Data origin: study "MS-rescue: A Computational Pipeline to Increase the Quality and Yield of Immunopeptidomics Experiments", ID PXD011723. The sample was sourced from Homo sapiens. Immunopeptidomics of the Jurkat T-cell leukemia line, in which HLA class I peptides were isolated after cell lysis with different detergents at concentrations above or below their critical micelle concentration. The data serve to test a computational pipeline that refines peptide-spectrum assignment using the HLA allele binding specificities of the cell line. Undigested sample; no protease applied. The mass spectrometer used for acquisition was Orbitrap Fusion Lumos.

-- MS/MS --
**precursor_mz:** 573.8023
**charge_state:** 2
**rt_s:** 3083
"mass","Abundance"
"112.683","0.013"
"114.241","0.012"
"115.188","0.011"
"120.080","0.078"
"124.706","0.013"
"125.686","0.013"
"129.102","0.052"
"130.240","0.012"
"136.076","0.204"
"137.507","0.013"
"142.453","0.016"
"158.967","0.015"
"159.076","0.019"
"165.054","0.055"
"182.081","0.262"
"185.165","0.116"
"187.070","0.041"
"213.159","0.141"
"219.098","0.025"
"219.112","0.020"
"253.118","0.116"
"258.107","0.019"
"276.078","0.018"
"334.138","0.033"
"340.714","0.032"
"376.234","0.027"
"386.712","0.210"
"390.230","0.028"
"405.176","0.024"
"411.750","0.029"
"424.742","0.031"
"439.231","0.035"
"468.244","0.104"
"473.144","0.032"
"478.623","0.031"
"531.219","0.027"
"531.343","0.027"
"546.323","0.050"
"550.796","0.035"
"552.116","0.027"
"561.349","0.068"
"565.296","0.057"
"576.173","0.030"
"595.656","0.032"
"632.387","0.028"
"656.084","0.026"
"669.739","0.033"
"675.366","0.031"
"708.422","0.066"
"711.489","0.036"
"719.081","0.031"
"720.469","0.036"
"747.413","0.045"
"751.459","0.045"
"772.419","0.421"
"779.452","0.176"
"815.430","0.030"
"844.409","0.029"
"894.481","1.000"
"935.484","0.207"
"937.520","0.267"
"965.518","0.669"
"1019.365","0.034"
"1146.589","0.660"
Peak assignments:
y1 +Y	182.081
y2 +A	253.118
b4	561.349
b5 +F	708.422
b6 +A	779.452
b6(2+)	390.230
b7 +D	894.481
b8 +A	965.518
b7-NH3(2+)	439.231
a6	751.459
a8	937.520
parent	1146.589
int. AD-CO	159.076
int. AD	187.070
int. FA	219.112
int. ADA	258.107
int. FAD	334.138
int. FADA	405.176
immonium F	120.080
immonium Y	136.076
Assignment: KRYIFADAY - high, 98%
Modifications: none; Monoisotopic mass: 1145.5869 Da; Error: +2.7 ppm; Bond coverage: 5 of 8; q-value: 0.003; Protein: Sortilin-related receptor (SORL1, Q92673); Observed mass: 1145.590 Da; Order taken from the database: K1-I4